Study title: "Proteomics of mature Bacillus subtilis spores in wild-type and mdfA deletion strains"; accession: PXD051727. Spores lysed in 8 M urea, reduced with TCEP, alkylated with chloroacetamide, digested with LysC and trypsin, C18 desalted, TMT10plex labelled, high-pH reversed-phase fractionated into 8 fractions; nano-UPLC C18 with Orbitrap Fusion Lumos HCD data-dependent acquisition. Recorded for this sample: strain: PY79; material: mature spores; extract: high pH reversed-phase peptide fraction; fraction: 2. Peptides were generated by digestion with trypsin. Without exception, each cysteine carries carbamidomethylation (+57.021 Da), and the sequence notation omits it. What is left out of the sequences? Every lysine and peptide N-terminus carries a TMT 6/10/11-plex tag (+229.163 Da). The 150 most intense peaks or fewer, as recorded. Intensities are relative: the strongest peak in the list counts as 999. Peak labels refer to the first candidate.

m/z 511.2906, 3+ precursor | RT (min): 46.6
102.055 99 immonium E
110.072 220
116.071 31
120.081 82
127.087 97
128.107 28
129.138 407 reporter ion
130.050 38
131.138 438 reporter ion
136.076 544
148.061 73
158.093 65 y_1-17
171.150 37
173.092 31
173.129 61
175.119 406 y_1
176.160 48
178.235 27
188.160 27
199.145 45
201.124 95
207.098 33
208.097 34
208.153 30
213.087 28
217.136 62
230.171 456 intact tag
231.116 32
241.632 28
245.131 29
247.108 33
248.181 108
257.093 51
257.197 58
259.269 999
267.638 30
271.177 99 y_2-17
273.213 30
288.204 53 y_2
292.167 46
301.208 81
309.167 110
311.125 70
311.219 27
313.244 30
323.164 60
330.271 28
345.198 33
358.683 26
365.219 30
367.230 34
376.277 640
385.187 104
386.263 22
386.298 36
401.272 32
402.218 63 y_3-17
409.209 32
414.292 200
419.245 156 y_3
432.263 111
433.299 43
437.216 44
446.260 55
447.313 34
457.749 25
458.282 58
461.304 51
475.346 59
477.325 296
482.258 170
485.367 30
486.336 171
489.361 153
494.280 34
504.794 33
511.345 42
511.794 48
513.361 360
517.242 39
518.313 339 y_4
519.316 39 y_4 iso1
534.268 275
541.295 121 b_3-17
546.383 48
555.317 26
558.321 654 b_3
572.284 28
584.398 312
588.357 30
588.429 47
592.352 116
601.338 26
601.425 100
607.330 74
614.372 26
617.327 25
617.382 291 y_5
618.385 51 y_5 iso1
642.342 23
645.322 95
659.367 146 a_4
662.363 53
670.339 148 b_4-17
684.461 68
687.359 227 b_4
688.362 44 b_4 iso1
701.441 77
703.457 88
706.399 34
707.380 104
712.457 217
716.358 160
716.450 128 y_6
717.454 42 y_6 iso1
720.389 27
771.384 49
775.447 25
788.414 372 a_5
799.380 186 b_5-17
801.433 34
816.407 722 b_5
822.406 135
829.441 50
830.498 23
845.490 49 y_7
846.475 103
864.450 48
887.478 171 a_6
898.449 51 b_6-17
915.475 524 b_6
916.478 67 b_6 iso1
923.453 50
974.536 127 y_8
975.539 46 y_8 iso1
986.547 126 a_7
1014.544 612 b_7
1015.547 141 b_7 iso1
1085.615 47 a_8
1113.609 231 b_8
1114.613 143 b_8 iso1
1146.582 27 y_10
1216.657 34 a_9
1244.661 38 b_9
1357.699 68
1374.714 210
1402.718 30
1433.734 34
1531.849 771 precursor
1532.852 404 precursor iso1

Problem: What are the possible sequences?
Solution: RGDEEVVVMIR
Probability: 0.90

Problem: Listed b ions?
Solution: b3, b4, b5, b6, b7, b8 and b9.

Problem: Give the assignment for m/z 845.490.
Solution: m/z 845.490: y_7, the last 7 residues (EVVVMIR), charge 1+.